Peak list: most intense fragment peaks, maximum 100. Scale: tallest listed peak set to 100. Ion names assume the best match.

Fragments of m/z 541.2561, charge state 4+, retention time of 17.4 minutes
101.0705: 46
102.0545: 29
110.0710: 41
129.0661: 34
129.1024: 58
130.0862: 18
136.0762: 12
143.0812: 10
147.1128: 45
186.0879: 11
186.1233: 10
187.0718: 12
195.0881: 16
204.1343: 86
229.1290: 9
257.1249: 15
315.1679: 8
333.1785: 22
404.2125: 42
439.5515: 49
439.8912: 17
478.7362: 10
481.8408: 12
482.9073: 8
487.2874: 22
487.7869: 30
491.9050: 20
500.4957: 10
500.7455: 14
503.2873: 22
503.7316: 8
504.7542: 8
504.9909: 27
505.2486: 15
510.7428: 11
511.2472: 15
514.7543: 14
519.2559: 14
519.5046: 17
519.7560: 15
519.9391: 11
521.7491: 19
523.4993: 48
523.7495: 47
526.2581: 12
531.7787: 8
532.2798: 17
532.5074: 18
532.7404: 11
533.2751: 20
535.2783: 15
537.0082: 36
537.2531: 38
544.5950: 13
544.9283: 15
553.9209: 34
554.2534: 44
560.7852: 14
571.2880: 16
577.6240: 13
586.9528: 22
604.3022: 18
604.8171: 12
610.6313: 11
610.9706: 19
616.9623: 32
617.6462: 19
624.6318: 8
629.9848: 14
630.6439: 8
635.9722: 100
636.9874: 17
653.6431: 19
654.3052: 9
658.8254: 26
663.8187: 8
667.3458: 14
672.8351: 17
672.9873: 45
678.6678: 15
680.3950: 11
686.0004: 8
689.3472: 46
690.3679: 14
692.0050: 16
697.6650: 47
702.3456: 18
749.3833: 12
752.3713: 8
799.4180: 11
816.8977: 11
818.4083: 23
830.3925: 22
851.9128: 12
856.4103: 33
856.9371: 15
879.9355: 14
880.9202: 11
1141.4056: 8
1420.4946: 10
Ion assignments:
- 147.11: y1
- 204.13: y2
- 333.18: y3
- 404.21: y4
- 503.29: y5
- 689.35: y7
- 818.41: y8
- 521.75: y10²⁺
- 749.38: y14²⁺
- 856.41: y16²⁺
- 571.29: y16³⁺
- 616.96: y17³⁺
- 635.97: y18³⁺
- 678.67: y19³⁺
- 697.67: y20³⁺
- 129.07: b2
- 257.12: b3
- 560.79: b11²⁺
- 604.30: b12²⁺
- 672.84: b13²⁺
- 491.91: b14³⁺
- 830.39: b16²⁺
- 553.92: b16³⁺
- 586.95: b17³⁺
- 610.63: b18³⁺
- 653.64: b19³⁺
- 129.10: y1-H2O
- 130.09: y1-NH3
- 186.12: y2-H2O
- 315.17: y3-H2O
- 663.82: b13-H2O²⁺
- 101.07: a2
- 229.13: a3
- 537.01: prec-NH3⁴⁺
- 186.09: GQ internal
- 187.07: AD internal
- 195.09: GH internal
- 102.05: immonium E
- 110.07: immonium H
- 554.25: b16³⁺ isotope
- 610.97: b18³⁺ isotope
Likeliest peptide: AGQGHDVLRADSHEGEVAEGK - 90%
Calculated monoisotopic mass: 2161.0148 Da; Matched intensity: 55%; Bond coverage: 15 of 20; Organism: Homo sapiens; Neutral mass: 2160.995 Da; Order taken from the database: D6-V7, L8-D11, G15-E16

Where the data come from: Sampled organism(s): Homo sapiens. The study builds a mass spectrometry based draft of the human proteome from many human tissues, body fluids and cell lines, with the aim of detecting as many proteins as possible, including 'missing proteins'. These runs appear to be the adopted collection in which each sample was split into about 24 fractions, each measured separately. Proteolysis: trypsin. Fragmentation method: HCD.